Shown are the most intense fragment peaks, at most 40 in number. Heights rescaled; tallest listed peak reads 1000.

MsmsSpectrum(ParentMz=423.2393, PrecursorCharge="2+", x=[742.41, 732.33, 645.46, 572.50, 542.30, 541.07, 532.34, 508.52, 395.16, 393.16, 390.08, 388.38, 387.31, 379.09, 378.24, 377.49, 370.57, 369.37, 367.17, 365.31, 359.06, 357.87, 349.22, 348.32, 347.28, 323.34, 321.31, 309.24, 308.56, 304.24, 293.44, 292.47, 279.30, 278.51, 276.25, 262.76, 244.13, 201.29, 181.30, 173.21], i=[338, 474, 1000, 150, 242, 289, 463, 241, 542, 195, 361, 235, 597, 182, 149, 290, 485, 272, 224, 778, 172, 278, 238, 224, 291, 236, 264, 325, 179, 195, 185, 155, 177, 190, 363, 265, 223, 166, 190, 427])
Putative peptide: LSIDIER
Confidence: 90%
Also possible: none in contention
Molecular formula: C36H64N10O13
Calculated mass: 844.4654 Da
Error: -1.6 ppm
Bond coverage: 4 of 6
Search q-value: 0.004
Protein: Arrestin-related trafficking adapter 6 (ALY1, P36117)
Species: Saccharomyces cerevisiae
Observed mass: 844.464 Da
Residues whose order the peaks leave open: D4-I5, E6-R7
Assigned peaks:
304.24: y2
532.34: y4
645.46: y5
323.34: y5++
732.33: y6
201.29: b2
173.21: a2

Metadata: organism=Saccharomyces cerevisiae. The study asks whether the yeast Hsp70 chaperone Ssa1 is differentially post-translationally modified after heat shock. Ssa1 from unstressed and heat-shocked (37 °C, 30 min) cells was analysed by LC-MS/MS. Interactomes of acetylation-mimic (4Q) and non-acetylatable (4R) Ssa1 mutants were compared by 18O-labelling quantitative proteomics. The digest was prepared with trypsin. Fragment tolerance: 0.5 m/z.